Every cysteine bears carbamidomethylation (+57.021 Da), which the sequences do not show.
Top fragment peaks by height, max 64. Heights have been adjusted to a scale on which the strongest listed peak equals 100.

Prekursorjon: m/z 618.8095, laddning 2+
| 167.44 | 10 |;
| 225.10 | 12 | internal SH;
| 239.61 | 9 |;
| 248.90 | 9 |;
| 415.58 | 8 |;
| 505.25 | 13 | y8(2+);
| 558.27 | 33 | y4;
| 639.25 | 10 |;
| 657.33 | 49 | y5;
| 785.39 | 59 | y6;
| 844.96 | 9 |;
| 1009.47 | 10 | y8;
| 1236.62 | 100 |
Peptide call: LNSHQVGYYR
Estimated probability: 90%
Chemical formula: C55H81N17O16
Backbone bonds with an ion: 4 of 9
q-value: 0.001
Species: Trichoplusia ni
Neutral mass: 1235.604 Da
Order not shown by the fragments: L1-N2, S3-H4, G7-R10

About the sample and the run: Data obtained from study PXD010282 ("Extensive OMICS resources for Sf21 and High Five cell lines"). Species listed for the study: Spodoptera frugiperda and Trichoplusia ni. Conditions of this sample: strain: High Five; material: cells; extract: tryptic peptides, high pH reversed-phase prefractionated; method: MaxQuant Andromeda peak list, HCD FTMS. Protein digestion was performed with trypsin. Where isotope peaks gave a fragment's charge, it was converted to its singly charged m/z.